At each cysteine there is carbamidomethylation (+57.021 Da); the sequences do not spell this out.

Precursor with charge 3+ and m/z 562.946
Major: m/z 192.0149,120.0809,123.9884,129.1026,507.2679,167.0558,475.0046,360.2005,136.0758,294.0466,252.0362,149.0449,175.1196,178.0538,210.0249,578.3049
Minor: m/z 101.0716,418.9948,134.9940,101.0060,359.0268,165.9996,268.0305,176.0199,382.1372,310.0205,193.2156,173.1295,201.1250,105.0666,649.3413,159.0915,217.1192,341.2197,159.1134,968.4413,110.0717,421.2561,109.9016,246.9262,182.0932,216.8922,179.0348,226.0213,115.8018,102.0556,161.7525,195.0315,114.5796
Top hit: QALDKYGFDAAFGGAR
Reliability: 0.90
Not ruled out: n/a
Share of listed intensity explained: 27%; Cleavages seen: 5 of 15; Observed mass: 1685.816 Da; Stretches of unproven order: Q1-D9, G13-A15
Peak annotations:
  101.0716 a1
  120.0809 Imm-F
  136.0758 Imm-Y
  175.1196 y1
  182.0932 b2-H2O
  360.2005 y4
  507.2679 y5
  578.3049 y6
  649.3413 y7

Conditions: Enzymatic digestion was performed using trypsin. Note that the instrument was Orbitrap Fusion. Multiply charged fragments may be listed at their singly charged m/z, since the data were charge-deconvoluted.